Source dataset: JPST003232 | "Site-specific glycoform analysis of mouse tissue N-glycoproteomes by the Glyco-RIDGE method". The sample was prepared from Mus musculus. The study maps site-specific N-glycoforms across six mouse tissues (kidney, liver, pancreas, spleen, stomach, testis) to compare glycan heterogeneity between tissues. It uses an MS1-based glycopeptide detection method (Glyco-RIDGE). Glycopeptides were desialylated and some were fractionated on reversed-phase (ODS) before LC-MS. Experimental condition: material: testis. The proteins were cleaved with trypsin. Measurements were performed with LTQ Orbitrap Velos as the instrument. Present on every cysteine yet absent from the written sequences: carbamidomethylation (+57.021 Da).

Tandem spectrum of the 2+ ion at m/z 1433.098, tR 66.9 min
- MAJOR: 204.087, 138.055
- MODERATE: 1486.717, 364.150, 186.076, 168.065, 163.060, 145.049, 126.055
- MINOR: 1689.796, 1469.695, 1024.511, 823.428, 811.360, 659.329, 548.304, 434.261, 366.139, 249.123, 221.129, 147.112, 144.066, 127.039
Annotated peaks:
HexNAc fragment oxonium: 138.055
HexNAc oxonium: 204.087
HexNAc-2H2O oxonium: 168.065
HexNAc-H2O oxonium: 186.076
Y0: 1486.717
b3: 364.150
HexNAc fragment oxonium: 144.066
a2: 221.129
HexHexNAc oxonium: 366.139
Y1: 1689.796
y5: 548.304
b7: 811.360
b2: 249.123
y1: 147.112
y9: 1024.511
y4: 434.261
y6-NH3: 659.329
y7: 823.428
Sequence: TFDVSNFQN[Glycan:HexNAc2Hex6]SSIK
Probability correct: 0.90
Modifications: an N-glycan of composition HexNAc2Hex6 on N9; Molecular formula: C117H185N19O63; Theoretical neutral mass: 2864.1857 Da; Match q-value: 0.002; Source protein: Angiotensin-converting enzyme (Ace, P09470); Taxon: Mus musculus